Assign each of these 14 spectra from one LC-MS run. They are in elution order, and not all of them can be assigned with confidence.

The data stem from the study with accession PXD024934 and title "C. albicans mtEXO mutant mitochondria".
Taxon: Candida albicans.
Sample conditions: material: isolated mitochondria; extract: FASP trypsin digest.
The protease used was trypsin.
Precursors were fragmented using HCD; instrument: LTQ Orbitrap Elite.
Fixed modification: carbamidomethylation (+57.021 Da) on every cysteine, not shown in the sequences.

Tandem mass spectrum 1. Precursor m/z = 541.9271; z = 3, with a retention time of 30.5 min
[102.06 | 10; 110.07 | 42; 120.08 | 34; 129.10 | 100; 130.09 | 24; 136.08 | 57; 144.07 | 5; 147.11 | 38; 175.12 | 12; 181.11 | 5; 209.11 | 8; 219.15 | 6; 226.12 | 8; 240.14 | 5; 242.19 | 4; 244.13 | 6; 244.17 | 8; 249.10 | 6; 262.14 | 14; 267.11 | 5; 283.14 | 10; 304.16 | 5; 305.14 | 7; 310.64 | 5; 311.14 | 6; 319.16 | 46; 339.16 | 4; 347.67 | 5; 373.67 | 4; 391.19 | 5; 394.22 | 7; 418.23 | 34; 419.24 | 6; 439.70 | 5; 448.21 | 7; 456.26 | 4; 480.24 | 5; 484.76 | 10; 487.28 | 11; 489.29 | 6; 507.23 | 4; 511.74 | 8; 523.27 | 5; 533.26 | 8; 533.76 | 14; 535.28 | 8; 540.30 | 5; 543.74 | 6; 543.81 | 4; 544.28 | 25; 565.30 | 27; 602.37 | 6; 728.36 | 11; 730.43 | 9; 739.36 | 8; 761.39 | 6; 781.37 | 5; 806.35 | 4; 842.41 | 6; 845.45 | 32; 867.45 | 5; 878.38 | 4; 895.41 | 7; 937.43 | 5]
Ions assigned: [(129.10, "y1-H2O"), (136.08, "imm Y"), (319.16, "y3"), (110.07, "imm H"), (147.11, "y1"), (120.08, "imm F"), (418.23, "y4"), (565.30, "y5"), (130.09, "y1-NH3"), (262.14, "y2"), (728.36, "y6"), (102.06, "imm E"), (394.22, "b3"), (448.21, "b8++"), (895.41, "b8"), (249.10, "int(HE-H2O)"), (842.41, "y7"), (311.14, "int(YF)"), (244.13, "y2-H2O"), (240.14, "b2-NH3"), (391.19, "b7++"), (523.27, "b4"), (439.70, "b8-NH3++"), (310.64, "b5-NH3++"), (347.67, "b6++"), (267.11, "int(HE)"), (781.37, "b7"), (339.16, "b6-NH3++"), (878.38, "b8-NH3")]
Peptide call: KQHENGSNYFVGDK via the M+1 peak, 99%
Formula: C70H103N21O24; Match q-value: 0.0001; Protein match: glutathione transferase (GTT11, A0A1D8PJR2); Protein positions: 168-181; Organism: Candida albicans; Order not fixed by the main ion series: K1-H3, N5-G6

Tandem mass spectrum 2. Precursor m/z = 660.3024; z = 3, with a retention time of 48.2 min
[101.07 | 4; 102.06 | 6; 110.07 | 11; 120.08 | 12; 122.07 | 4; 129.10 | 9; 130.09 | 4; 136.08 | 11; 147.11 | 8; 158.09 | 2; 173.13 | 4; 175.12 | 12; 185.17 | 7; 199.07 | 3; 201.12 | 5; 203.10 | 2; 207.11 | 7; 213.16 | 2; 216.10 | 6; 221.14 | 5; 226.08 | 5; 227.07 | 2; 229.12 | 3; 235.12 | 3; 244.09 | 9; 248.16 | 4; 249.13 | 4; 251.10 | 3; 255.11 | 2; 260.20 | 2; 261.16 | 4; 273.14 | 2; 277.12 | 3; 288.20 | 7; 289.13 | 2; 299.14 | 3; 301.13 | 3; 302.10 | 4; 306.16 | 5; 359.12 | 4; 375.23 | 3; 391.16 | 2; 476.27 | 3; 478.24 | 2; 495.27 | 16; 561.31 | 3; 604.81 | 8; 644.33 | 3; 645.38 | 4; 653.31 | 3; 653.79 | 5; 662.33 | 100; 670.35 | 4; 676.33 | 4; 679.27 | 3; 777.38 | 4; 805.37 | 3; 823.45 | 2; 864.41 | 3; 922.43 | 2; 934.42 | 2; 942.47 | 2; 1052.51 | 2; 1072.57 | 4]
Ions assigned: [(495.27, "y4"), (120.08, "imm F"), (110.07, "imm H"), (129.10, "y1-H2O"), (244.09, "b2"), (147.11, "y1"), (216.10, "a2"), (102.06, "imm E"), (226.08, "b2-H2O"), (359.12, "b3"), (261.16, "y2"), (130.09, "y1-NH3"), (478.24, "y4-NH3"), (942.47, "y9"), (227.07, "b2-NH3"), (391.16, "int(FEN)")]
Peptide call: NEDLFENSSSSSSVPHNK via the M+1 peak, 90%
Formula: C81H124N24O34; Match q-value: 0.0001; Protein match: Hgt19p (HGT19, Q5A7L9); Protein positions: 11-28; Organism: Candida albicans; Order not fixed by the main ion series: N1-E2, L4-S9, S10-V14, P15-H16

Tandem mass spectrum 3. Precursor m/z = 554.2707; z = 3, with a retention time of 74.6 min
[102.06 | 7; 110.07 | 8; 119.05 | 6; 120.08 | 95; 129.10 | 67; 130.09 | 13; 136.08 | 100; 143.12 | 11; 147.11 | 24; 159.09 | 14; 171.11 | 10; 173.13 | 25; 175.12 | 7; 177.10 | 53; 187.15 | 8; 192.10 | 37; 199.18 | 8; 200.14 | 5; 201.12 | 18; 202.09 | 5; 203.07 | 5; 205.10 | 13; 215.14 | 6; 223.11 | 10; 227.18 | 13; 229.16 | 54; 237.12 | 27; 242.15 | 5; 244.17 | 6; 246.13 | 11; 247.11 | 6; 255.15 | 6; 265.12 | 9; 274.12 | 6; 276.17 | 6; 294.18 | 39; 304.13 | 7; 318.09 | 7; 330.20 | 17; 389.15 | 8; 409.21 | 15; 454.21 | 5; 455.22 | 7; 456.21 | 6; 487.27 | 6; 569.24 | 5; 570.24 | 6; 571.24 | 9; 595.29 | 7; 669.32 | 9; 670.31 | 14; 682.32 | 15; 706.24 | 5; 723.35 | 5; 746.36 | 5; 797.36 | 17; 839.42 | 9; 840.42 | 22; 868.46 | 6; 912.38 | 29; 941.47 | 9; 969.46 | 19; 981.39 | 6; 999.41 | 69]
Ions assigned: [(120.08, "imm F"), (129.10, "y1-H2O"), (177.10, "a2"), (294.18, "y2"), (147.11, "y1"), (969.46, "y8"), (205.10, "b2"), (130.09, "y1-NH3"), (102.06, "imm E"), (276.17, "y2-H2O")]
Peptide call: GFETGAKPSMTQMFK via the M+1 peak, 70%; else another sequence or form, 30%

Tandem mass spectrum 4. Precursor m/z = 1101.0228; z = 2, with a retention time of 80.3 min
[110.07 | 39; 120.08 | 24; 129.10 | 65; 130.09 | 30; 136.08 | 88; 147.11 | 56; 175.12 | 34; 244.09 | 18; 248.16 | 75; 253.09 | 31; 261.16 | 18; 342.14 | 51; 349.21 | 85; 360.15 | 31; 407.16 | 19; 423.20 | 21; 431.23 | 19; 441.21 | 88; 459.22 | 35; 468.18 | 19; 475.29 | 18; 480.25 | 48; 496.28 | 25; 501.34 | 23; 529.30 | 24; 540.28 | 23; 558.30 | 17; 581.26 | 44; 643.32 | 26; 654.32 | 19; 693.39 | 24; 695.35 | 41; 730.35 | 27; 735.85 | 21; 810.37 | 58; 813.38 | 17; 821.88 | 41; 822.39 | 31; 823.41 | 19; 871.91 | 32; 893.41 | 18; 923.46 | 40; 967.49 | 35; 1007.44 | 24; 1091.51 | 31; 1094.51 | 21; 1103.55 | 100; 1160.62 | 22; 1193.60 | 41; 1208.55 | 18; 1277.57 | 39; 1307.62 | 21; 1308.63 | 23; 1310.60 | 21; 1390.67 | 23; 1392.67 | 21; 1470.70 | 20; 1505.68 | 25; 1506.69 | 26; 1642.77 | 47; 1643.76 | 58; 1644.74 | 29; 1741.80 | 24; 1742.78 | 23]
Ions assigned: [(441.21, "b6-H2O"), (136.08, "imm Y"), (349.21, "y3"), (248.16, "y2"), (129.10, "y1-H2O"), (810.37, "b9"), (147.11, "y1"), (342.14, "b5-H2O"), (480.25, "y4"), (1642.77, "y14"), (1193.60, "b13"), (695.35, "b8"), (821.88, "y14++"), (923.46, "b10"), (110.07, "imm H"), (1277.57, "y11"), (459.22, "b6"), (253.09, "int(HD)"), (1091.51, "precursor-H2O++"), (360.15, "b5"), (130.09, "y1-NH3"), (730.35, "y6"), (643.32, "y5"), (1506.69, "y13 M+1"), (1505.68, "y13"), (1007.44, "y8"), (1741.80, "y15"), (540.28, "b7-H2O"), (1390.67, "y12"), (1308.63, "b14 M+1"), (423.20, "int(HDLG)"), (735.85, "b15++"), (1307.62, "b14"), (1094.51, "b12"), (1470.70, "b15"), (431.23, "a6"), (654.32, "b14++"), (893.41, "y7"), (558.30, "b7"), (813.38, "y14-NH3++")]
Peptide call: SGGGTVVHDLGNVNYSYMTTK via the M+1 peak, 99%
Formula: C94H146N26O33S; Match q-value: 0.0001; Protein match: Putative lipoate-protein ligase A (CAALFM_C602900CA, A0A1D8PQ09); Protein positions: 166-186; Organism: Candida albicans; Order not fixed by the main ion series: S1-T5, G11-N12

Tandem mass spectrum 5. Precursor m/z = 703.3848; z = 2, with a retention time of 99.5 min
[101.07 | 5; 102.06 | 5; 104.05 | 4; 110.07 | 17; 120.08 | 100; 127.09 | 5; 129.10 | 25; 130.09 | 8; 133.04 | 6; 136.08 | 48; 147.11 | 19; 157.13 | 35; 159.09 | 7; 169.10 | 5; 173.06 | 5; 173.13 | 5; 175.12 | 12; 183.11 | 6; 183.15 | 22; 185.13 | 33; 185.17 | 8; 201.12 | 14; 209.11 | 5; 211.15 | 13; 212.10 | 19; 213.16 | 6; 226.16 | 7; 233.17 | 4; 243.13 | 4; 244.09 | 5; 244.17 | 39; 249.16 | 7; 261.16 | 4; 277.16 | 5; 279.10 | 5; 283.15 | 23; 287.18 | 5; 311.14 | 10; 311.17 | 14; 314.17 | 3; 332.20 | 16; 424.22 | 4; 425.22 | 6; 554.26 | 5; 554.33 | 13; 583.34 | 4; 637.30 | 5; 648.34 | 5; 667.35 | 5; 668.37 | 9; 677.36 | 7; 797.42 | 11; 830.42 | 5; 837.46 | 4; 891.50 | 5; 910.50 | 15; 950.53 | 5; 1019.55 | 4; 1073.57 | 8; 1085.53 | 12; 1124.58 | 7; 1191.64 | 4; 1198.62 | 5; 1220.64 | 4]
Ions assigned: [(120.08, "imm F"), (136.08, "imm Y"), (244.17, "y2"), (157.13, "a2"), (185.13, "b2"), (129.10, "y1-H2O"), (283.15, "int(FY-CO)"), (212.10, "int(NP)"), (147.11, "y1"), (332.20, "b3"), (910.50, "y8"), (311.17, "int(PNV)"), (554.33, "y5"), (797.42, "y7"), (311.14, "int(FY)"), (668.37, "y6"), (130.09, "y1-NH3"), (1073.57, "y9"), (249.16, "int(YL-CO)"), (226.16, "y2-H2O"), (425.22, "int(NPNV)"), (244.09, "int(EN)"), (102.06, "imm E"), (277.16, "int(YL)"), (233.17, "int(LF-CO)"), (243.13, "int(LE)"), (261.16, "int(LF)"), (1220.64, "y10"), (424.22, "int(LFY)")]
Peptide call: ALFYLENPNVPK via the M+1 peak, 99%
Formula: C67H101N15O18; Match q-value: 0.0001; Protein match: Transcription regulator (SSN6, Q5ADP3); Protein positions: 192-203; Organism: Candida albicans; Order not fixed by the main ion series: A1-L2, P8-V10

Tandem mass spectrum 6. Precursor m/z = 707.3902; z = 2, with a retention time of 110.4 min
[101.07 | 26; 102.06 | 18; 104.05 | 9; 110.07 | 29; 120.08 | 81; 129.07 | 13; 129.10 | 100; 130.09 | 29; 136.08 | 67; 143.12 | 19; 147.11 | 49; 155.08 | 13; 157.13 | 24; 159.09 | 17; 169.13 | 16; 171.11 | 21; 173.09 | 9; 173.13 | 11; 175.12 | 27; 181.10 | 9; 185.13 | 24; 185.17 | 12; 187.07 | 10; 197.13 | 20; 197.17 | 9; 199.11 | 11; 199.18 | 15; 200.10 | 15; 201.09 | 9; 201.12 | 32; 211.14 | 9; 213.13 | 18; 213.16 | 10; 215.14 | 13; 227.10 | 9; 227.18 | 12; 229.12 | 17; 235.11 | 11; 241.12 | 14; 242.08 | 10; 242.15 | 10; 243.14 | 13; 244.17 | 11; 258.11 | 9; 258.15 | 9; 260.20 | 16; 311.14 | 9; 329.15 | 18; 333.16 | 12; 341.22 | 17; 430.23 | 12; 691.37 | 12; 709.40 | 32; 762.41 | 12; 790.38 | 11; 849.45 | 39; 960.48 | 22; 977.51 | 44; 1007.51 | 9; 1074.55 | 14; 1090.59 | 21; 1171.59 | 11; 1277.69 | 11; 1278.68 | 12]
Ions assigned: [(129.10, "y1-H2O"), (120.08, "imm F"), (136.08, "imm Y"), (147.11, "y1"), (130.09, "y1-NH3"), (102.06, "imm E"), (260.20, "y2"), (430.23, "b7-H2O++"), (1171.59, "y9")]
Peptide call: KLEEYLTEFIK via the M+1 peak, 50%; else another sequence or form, 50%

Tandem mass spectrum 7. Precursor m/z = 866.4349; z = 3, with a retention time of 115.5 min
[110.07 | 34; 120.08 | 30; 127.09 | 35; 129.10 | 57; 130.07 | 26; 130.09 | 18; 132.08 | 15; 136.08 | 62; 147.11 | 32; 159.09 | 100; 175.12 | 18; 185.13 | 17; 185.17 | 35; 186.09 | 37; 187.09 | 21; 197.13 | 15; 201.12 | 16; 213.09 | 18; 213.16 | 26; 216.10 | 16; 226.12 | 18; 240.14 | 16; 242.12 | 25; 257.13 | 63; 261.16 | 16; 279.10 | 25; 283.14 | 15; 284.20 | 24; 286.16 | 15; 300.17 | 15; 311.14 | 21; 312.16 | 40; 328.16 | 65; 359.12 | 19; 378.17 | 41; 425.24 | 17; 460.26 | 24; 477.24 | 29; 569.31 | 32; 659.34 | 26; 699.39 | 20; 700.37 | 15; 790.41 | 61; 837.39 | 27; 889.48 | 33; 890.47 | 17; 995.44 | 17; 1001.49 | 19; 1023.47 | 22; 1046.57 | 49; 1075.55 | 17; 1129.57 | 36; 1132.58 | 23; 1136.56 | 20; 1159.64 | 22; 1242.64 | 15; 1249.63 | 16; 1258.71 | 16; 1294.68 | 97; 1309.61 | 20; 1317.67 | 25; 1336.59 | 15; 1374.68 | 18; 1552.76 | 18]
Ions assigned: [(159.09, "imm W"), (257.13, "int(ANA)"), (790.41, "y9"), (129.10, "y1-H2O"), (312.16, "b3-H2O"), (110.07, "imm H"), (889.48, "y10"), (147.11, "y1"), (837.39, "b8"), (460.26, "y5"), (1132.58, "y12"), (1023.47, "b9"), (1136.56, "b10"), (130.09, "y1-NH3"), (1075.55, "y11"), (261.16, "y3"), (201.12, "b2"), (1249.63, "b11")]
Peptide call: ISEHNANAWLLN(deam)TGWVGSSVAQGGK, 70%; else ISEHNANAWLLNTGWVGSSVAQGGK via the M+1 peak, 20%
A deamidated peptide is hard to tell from a heavier isotope of the unmodified one.
Protein match: Phosphoenolpyruvate carboxykinase (ATP) (PCK1, A0A1D8PRM7); Protein positions: 437-461; Organism: Candida albicans

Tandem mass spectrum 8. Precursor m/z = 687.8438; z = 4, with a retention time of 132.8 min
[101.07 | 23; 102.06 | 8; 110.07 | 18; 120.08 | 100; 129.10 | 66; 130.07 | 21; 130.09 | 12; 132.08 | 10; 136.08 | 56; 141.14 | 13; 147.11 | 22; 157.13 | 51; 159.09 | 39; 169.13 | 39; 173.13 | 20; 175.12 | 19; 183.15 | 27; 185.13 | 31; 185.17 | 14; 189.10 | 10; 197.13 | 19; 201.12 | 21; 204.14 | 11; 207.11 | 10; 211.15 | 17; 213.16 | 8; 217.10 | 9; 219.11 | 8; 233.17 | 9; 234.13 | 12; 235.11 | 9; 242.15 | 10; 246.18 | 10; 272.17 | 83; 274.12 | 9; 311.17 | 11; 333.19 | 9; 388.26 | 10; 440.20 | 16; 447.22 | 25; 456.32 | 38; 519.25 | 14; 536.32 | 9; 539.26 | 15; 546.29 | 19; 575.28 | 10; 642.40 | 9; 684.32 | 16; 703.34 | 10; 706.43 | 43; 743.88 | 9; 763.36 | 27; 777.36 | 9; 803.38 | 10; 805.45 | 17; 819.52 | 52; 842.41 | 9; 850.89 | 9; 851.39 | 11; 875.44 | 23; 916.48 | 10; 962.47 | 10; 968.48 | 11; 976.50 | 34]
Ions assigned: [(120.08, "imm F"), (129.10, "y1-H2O"), (136.08, "imm Y"), (159.09, "imm W"), (456.32, "y4"), (101.07, "imm Q"), (147.11, "y1"), (201.12, "b2"), (173.13, "a2"), (110.07, "imm H"), (805.45, "y7"), (684.32, "b13++"), (519.25, "b10++"), (130.09, "y1-NH3"), (851.39, "b15++ M+1"), (246.18, "y2"), (916.48, "y8-NH3"), (777.36, "b14++"), (850.89, "b15++"), (102.06, "imm E")]
Peptide call: TVAYHEAGHAICGWFLQYADPLVK via the M+2 peak, 75%; else TVAYHEAGHAICGWFLQ(deam)YADPLVK via the M+1 peak, 15%
A deamidated peptide is hard to tell from a heavier isotope of the unmodified one.
Protein match: AAA family ATPase (AFG3, Q5AJC2); Protein positions: 569-592; Organism: Candida albicans

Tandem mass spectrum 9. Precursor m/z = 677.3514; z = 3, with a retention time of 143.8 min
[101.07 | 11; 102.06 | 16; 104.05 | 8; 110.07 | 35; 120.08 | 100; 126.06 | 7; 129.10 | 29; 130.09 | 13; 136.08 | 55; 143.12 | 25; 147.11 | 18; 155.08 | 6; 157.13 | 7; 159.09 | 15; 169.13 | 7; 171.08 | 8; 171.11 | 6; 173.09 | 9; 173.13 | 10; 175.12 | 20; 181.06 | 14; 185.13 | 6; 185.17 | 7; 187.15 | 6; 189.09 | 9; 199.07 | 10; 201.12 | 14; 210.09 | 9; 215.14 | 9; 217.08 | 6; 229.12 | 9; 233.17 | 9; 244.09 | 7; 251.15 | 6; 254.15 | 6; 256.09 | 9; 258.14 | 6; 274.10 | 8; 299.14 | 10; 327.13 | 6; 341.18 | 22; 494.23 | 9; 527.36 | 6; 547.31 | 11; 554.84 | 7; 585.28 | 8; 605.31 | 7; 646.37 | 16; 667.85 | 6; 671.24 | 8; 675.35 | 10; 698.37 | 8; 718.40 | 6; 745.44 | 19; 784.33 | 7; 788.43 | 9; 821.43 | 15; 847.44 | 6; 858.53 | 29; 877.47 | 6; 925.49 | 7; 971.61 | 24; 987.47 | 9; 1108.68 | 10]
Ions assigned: [(110.07, "imm H"), (858.53, "y7"), (971.61, "y8"), (175.12, "y1"), (745.44, "y6"), (102.06, "a1"), (646.37, "y5"), (821.43, "y14++"), (547.31, "y4"), (101.07, "imm Q"), (1108.68, "y9"), (199.07, "b2-H2O"), (189.09, "a2"), (256.09, "b3-H2O"), (274.10, "b3"), (104.05, "imm M"), (554.84, "y9++"), (217.08, "b2")]
Peptide call: ESGISMDEAHLLVVMLQR via the M+2 peak, 99%
Formula: C86H146N24O28S2; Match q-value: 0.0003; Protein match: Protein ATP11, mitochondrial (CAALFM_C701350CA, A0A1D8PQT7); Protein positions: 267-284; Organism: Candida albicans; Order not fixed by the main ion series: E1-S2, S5-A9, M15-Q17

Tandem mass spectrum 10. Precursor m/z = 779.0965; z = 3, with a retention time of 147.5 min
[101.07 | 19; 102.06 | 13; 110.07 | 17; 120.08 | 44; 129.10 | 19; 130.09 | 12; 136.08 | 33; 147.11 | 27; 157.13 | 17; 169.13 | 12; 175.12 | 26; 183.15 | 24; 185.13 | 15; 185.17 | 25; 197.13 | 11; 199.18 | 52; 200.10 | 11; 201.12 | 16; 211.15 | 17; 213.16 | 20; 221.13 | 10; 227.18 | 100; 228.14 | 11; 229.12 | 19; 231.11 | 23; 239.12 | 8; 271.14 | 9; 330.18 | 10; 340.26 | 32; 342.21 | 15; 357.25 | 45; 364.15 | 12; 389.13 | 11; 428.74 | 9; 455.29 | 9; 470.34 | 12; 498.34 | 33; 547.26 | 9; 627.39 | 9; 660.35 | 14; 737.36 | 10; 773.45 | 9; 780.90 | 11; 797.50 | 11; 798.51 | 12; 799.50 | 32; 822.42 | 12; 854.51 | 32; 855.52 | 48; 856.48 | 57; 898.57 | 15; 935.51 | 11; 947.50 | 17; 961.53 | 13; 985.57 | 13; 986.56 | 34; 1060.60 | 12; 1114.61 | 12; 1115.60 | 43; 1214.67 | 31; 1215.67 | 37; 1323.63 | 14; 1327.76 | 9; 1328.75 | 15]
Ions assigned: [(357.25, "y3"), (799.50, "y7"), (147.11, "y1"), (129.10, "y1-H2O"), (101.07, "imm Q"), (110.07, "imm H"), (898.57, "y8"), (1323.63, "b13"), (102.06, "imm E"), (822.42, "b8"), (470.34, "y4"), (130.09, "y1-NH3"), (935.51, "b9")]
Peptide call: ASQVVHAELSGEDLVSELLPIK via the M+1 peak, 90%
Formula: C103H172N26O35; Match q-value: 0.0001; Protein match: Signal recognition particle subunit SRP72 (CAALFM_C602470WA, A0A1D8PPX2); Protein positions: 206-227; Organism: Candida albicans; Order not fixed by the main ion series: A1-E8, S10-D13, S16-L18, P20-I21

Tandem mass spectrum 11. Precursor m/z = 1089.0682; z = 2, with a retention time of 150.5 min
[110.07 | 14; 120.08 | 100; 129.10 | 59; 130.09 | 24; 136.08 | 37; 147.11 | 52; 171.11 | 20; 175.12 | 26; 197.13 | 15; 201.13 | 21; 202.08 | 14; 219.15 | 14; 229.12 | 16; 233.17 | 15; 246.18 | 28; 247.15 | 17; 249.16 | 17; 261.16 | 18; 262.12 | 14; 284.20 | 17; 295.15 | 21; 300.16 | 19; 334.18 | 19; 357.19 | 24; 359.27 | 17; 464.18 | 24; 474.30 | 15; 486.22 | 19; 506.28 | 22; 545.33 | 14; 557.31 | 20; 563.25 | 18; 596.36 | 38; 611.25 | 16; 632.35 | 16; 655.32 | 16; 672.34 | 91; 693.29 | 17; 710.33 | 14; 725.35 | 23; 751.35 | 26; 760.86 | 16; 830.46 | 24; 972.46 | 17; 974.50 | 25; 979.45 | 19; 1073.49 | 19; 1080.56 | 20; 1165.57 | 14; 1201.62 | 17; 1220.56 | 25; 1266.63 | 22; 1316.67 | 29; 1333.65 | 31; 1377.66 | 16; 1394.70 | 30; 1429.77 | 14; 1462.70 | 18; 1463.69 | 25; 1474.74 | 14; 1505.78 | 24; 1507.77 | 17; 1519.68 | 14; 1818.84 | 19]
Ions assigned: [(120.08, "imm F"), (672.34, "b6"), (129.10, "y1-H2O"), (147.11, "y1"), (1333.65, "b12"), (246.18, "y2"), (751.35, "b14-H2O++"), (1463.69, "b13 M+1"), (1220.56, "b11"), (1505.78, "y14"), (130.09, "y1-NH3"), (357.19, "b3"), (1080.56, "precursor-NH3++"), (557.31, "b5"), (1818.84, "b17"), (300.16, "int(IEG)"), (1073.49, "b10"), (1462.70, "b13"), (972.46, "b9"), (359.27, "y3"), (655.32, "b6-NH3"), (474.30, "y4"), (1519.68, "b14"), (545.33, "y5")]
Peptide call: RAESLN(deam)GNETFIEGLADLVK, 99%
Formula: C94H153N25O34; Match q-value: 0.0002; Protein match: Ferrochelatase (HEM15, Q59U72); Protein positions: 327-346; Organism: Candida albicans; Order not fixed by the main ion series: R1-E3, S4-L5, G7-E9

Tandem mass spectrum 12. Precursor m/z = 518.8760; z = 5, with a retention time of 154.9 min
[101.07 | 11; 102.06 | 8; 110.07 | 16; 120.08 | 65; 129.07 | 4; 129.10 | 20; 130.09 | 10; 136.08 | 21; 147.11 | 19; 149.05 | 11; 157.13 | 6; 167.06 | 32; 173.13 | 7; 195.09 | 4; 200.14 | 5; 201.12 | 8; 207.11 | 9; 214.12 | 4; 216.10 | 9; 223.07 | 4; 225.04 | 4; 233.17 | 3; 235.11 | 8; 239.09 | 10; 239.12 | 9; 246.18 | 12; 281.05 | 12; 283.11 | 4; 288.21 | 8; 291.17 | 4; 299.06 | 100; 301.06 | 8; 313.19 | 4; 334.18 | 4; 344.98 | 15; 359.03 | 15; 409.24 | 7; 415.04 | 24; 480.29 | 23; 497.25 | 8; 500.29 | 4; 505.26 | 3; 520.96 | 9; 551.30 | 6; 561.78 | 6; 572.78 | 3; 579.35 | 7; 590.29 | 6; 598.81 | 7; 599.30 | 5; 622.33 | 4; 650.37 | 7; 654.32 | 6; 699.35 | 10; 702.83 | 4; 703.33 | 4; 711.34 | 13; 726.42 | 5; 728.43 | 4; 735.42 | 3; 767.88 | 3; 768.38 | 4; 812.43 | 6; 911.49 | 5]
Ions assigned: [(120.08, "imm F"), (480.29, "y4"), (136.08, "imm Y"), (129.10, "y1-H2O"), (147.11, "y1"), (110.07, "imm H"), (711.34, "b12++"), (246.18, "y2"), (101.07, "imm Q"), (130.09, "y1-NH3"), (497.25, "b8++"), (102.06, "imm E"), (409.24, "y3"), (579.35, "y5"), (654.32, "b11++"), (590.29, "b10++"), (561.78, "b9++"), (726.42, "y6"), (334.18, "int(VAY)"), (703.33, "b12-NH3++ M+1"), (622.33, "b5"), (702.83, "b12-NH3++"), (768.38, "b13++ M+1"), (767.88, "b13++"), (735.42, "b6")]
Peptide call: KELNHLEEEGQNLLSQFVAYVK via the M+2 peak, 98%
Formula: C116H182N30O37; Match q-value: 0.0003; Protein match: Mitochondrial outer membrane protein OM14 C-terminal domain-containing protein (CAALFM_C101490WA, Q5A8Z9); Protein positions: 79-100; Organism: Candida albicans; Order not fixed by the main ion series: K1-H5, L14-Q16

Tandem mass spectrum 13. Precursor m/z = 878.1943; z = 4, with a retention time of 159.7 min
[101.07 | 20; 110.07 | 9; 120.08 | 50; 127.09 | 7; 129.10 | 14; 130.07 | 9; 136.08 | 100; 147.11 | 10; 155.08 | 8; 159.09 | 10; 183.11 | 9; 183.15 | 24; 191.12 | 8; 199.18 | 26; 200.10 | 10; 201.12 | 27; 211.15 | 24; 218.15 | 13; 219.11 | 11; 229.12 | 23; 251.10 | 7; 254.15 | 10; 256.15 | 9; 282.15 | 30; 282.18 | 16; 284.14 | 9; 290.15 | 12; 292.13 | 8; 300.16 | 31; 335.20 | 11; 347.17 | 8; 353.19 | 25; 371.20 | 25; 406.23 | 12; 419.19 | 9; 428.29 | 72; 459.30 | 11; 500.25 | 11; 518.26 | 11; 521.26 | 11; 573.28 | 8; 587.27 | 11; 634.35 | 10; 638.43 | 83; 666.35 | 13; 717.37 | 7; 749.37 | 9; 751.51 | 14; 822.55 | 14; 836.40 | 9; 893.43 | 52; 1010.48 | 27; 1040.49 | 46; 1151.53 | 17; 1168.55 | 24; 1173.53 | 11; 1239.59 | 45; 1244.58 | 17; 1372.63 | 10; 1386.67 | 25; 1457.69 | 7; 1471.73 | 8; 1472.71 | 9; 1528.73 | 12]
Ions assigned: [(136.08, "imm Y"), (638.43, "y6"), (428.29, "y4"), (120.08, "imm F"), (201.12, "y2-NH3"), (1010.48, "b9"), (183.15, "int(IP-CO)"), (211.15, "int(IP)"), (101.07, "imm Q"), (1244.58, "b11"), (282.18, "int(AIP)"), (751.51, "y7"), (822.55, "y8"), (129.10, "y1-H2O"), (666.35, "b6"), (218.15, "y2"), (1528.73, "b14"), (587.27, "b10++"), (219.11, "int(FA)"), (1372.63, "b12"), (254.15, "int(VGP)"), (159.09, "imm W"), (200.10, "int(AQ)"), (147.11, "y1"), (256.15, "int(PW-CO)"), (284.14, "int(PW)"), (110.07, "imm H"), (749.37, "b7-H2O"), (347.17, "int(QFA)"), (155.08, "int(GP)"), (191.12, "int(FA-CO)"), (292.13, "int(YQ)"), (251.10, "int(SY)"), (127.09, "int(GP-CO)")]
Peptide call: NMIHGITENYAQVGPWSYQFADYAIPLPLAK via the M+2 peak, 80%; else NMIHGITENYAQVGPWSYQ(deam)FADYAIPLPLAK via the M+1 peak, 10%
A deamidated peptide is hard to tell from a heavier isotope of the unmodified one.
Protein match: NAD-dependent epimerase/dehydratase domain-containing protein (CAALFM_C301610WA, A0A1D8PJA6); Protein positions: 272-302; Organism: Candida albicans

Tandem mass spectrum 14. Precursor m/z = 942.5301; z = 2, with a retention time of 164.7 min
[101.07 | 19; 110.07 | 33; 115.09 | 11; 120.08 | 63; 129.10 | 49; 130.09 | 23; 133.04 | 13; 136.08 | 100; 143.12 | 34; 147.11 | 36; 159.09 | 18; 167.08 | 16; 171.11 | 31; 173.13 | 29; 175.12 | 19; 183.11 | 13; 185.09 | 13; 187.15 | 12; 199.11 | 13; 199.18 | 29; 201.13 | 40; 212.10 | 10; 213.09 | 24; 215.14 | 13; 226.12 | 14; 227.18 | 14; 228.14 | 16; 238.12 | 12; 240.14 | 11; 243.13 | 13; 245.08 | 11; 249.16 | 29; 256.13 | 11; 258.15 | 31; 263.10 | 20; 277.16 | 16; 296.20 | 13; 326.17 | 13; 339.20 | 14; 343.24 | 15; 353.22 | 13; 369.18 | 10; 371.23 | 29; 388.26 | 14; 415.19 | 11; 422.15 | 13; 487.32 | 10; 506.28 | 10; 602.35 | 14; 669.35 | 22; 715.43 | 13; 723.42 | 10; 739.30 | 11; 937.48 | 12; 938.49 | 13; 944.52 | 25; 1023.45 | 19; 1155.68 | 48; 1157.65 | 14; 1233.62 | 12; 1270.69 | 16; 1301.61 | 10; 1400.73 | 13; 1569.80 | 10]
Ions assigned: [(129.10, "y1-H2O"), (1155.68, "y10"), (201.13, "b2"), (147.11, "y1"), (258.15, "y2-NH3"), (173.13, "a2"), (371.23, "b4"), (130.09, "y1-NH3"), (669.35, "int(PTELLD)"), (101.07, "imm Q"), (1270.69, "y11"), (343.24, "a4"), (388.26, "y3"), (602.35, "y5"), (353.22, "b4-H2O"), (715.43, "y6"), (183.11, "b2-H2O"), (296.20, "b3-H2O"), (415.19, "int(GLED)"), (487.32, "y4")]
Peptide call: ISIGLEDPTELLDVLQK via the M+1 peak, 99%
Formula: C84H143N19O29; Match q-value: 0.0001; Protein match: cystathionine gamma-synthase (STR2, A0A1D8PD47); Protein positions: 573-589; Organism: Candida albicans; Order not fixed by the main ion series: I1-S2, I3-G4, L5-E6, P8-L11, L15-Q16